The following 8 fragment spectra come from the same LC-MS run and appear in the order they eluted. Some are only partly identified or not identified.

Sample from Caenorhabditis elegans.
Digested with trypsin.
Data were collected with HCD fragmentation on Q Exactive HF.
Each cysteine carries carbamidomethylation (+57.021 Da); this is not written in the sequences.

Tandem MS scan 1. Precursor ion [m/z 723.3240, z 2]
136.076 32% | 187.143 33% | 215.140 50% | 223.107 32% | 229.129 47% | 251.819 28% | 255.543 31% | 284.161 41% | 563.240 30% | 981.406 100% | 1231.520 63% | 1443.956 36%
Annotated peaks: 563.24 (y5); 981.41 (y9); 1231.52 (y11 +SY); 215.14 (b2 +IT); 284.16 (b3-H2O); 187.14 (a2); 136.08 (Imm-Y)
Best candidate: ITSYSTTESGERD
Chance of being right: 90%
Precursor mass error: +1.2 ppm
Neutral mass: 1444.633 Da

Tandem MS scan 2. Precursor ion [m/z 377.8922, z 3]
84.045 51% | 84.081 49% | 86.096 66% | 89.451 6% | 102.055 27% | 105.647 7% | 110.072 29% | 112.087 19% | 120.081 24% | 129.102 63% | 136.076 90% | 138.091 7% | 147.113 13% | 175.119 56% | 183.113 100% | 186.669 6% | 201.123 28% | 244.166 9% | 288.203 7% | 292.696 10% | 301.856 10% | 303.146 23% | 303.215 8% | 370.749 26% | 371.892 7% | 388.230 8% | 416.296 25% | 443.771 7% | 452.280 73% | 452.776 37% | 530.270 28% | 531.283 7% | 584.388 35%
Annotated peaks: 175.12 (y1 +R); 303.22 (y2 +K); 416.30 (y3 +L); 584.39 (y5 +PA); 292.70 (y5 2+); 370.75 (y6 2+ +R); 452.28 (y7 2+ +Y); 301.86 (y7 3+); 443.77 (y7-NH3 2+); 530.27 (b4-H2O); 102.06 (a1); 201.12 (a2); 371.89 (precursor-H2O 3+); 84.05 (Imm-E-H2O); 84.08 (Imm-K-NH3); 86.10 (Imm-L/I); 112.09 (Imm-R-NH3); 136.08 (Imm-Y)
Best candidate: EVYRPALKR
Chance of being right: 99%
Precursor mass error: -1.1 ppm
Neutral mass: 1130.655 Da

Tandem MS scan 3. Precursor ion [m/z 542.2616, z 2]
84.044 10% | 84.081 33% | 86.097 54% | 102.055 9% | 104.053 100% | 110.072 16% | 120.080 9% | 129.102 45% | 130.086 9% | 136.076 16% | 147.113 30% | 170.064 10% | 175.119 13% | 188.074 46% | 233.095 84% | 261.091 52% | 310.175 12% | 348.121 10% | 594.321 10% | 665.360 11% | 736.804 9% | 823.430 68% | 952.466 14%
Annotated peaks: 147.11 (y1 +K); 310.18 (y2 +Y); 594.32 (y5 +GNL); 665.36 (y6 +A); 823.43 (y8 +SA); 952.47 (y9 +E); 261.09 (b2 +ME); 348.12 (b3 +S); 129.10 (y1-H2O); 130.09 (y1-NH3); 233.10 (a2); 84.04 (Imm-E-H2O); 84.08 (Imm-K-NH3); 86.10 (Imm-L/I); 102.06 (Imm-E); 104.05 (Imm-M); 136.08 (Imm-Y)
Best candidate: MESAAGNLYK
Chance of being right: 99%
Precursor mass error: +1.8 ppm
Neutral mass: 1082.509 Da

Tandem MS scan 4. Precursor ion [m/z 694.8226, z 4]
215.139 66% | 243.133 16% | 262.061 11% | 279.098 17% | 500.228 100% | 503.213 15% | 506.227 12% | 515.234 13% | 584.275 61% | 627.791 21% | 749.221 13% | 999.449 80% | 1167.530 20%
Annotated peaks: 999.45 (y9); 500.23 (y9 2+); 1167.53 (y11 +PA); 584.28 (y11 2+); 627.79 (y12 2+ +S); 243.13 (b2 +EL); 503.21 (b4-H2O); 215.14 (a2); 279.10 (internal-YD)
Best candidate: ELYDEPEKGNVTFSPAPSSHAESER
Chance of being right: 60%
Other contenders: other (confidence 40%)
Neutral mass: 2775.261 Da

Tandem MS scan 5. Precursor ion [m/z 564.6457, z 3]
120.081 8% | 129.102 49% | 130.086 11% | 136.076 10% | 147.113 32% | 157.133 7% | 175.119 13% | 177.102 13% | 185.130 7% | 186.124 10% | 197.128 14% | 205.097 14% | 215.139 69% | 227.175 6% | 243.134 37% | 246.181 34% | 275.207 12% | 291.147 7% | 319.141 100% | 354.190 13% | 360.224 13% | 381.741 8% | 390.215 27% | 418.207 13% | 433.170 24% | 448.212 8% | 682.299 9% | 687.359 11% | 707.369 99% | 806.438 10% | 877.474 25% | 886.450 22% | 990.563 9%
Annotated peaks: 147.11 (y1 +K); 275.21 (y2 +K); 707.37 (y6); 354.19 (y6 2+); 806.44 (y7 +V); 877.47 (y8 +A); 990.56 (y9 +I); 243.13 (b2 +EL); 129.10 (y1-H2O); 130.09 (y1-NH3); 215.14 (a2); 157.13 (internal-IA-CO); 185.13 (internal-IA); 197.13 (internal-VP); 227.18 (internal-LI); 433.17 (internal-PGYD); 136.08 (Imm-Y)
Best candidate: ELTGSTLIAVPGYDKK
Chance of being right: 90%
Precursor mass error: +0.7 ppm
Neutral mass: 1690.915 Da

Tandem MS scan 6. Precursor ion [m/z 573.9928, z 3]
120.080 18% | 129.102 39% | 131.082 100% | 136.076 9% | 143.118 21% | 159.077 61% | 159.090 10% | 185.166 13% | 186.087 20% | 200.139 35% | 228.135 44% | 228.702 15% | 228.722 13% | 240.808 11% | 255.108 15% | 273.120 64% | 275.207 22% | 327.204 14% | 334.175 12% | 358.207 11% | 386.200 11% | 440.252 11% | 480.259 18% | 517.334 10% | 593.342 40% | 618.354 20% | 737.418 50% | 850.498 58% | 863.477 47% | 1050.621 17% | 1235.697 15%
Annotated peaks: 275.21 (y2 +KK); 517.33 (y4 +LE); 737.42 (y6 +GY); 850.50 (y7 +I); 1050.62 (y9 +SI); 1235.70 (y11 +GQ); 618.35 (y11 2+); 159.08 (b2 +SA); 273.12 (b3 +N); 386.20 (b4 +L); 129.10 (y1-H2O); 255.11 (b3-H2O); 131.08 (a2); 358.21 (a4); 186.09 (internal-AN); 200.14 (internal-NL-CO); 228.14 (internal-NL); 327.20 (internal-NLV); 334.18 (internal-IGY); 136.08 (Imm-Y)
Best candidate: SANLVGQSIIGYLEKK
Chance of being right: 99%
Precursor mass error: -0.1 ppm
Neutral mass: 1718.957 Da

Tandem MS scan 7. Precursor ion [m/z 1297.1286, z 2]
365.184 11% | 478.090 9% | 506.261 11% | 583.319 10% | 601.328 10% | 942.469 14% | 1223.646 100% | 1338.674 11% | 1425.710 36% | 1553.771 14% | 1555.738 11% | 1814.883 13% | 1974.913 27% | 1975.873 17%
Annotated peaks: 942.47 (y8); 1223.65 (y11 +PAL); 1338.67 (y12 +D); 1425.71 (y13 +S); 1553.77 (y14 +Q); 1814.88 (y16 +NF); 1974.91 (y17 +C); 506.26 (b5); 601.33 (b6-H2O)
Best candidate: STGFLICNFQSDPALMTTTYAVR
Chance of being right: 90%
Precursor mass error: +2.9 ppm
Neutral mass: 2592.243 Da

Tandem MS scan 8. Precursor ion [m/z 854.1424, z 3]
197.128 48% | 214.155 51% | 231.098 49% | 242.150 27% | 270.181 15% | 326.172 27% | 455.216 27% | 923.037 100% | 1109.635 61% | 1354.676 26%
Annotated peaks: 1109.64 (y10); 923.04 (y17 2+); 242.15 (b2 +QI); 326.17 (b3-NH3); 455.22 (b4-NH3); 214.16 (a2); 231.10 (internal-TE)
Best candidate: QITEMLPGILNQLGPESLTHLKK
Chance of being right: 60%
Other contenders: other (confidence 40%)
Neutral mass: 2559.405 Da